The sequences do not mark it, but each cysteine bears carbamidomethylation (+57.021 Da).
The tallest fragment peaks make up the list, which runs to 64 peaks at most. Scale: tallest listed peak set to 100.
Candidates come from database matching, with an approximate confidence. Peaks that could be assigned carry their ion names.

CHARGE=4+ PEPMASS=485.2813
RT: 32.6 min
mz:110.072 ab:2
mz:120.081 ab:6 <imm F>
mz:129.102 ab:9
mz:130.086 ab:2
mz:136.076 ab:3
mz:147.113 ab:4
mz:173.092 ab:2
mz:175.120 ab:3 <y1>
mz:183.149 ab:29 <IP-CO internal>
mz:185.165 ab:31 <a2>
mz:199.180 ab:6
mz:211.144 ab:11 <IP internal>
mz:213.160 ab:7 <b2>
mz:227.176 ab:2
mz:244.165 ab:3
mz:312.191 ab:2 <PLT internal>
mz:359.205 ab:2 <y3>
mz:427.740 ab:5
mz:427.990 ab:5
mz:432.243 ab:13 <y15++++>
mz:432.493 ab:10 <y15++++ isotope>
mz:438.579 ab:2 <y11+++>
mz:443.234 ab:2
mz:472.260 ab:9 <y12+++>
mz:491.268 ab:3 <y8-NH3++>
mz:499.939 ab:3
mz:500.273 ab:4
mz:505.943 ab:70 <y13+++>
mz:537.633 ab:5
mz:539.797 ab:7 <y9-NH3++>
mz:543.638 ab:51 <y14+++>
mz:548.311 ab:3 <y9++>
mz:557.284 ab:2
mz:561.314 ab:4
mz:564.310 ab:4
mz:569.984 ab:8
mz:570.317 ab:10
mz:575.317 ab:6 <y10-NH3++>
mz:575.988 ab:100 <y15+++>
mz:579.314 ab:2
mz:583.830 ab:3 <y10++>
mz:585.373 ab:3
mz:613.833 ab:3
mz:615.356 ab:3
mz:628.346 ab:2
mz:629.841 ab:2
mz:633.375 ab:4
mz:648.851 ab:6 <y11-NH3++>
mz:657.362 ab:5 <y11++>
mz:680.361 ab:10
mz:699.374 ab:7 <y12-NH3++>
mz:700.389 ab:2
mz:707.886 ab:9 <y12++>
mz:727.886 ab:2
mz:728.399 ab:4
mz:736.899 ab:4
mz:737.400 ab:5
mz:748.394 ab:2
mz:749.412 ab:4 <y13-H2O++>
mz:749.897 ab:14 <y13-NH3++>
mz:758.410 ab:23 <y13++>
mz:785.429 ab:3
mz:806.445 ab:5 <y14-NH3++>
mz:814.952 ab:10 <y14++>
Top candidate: VIPLTTFAPRQQARPSR
How sure: 99%
PTMs: none | Chemical formula: C86H144N28O23 | Order taken from the database: V1-I2, P9-R14, P15-S16

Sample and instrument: Recorded for this sample: run type: standard. MS/MS fragmentation: HCD. These are synthetic peptides, not a digest.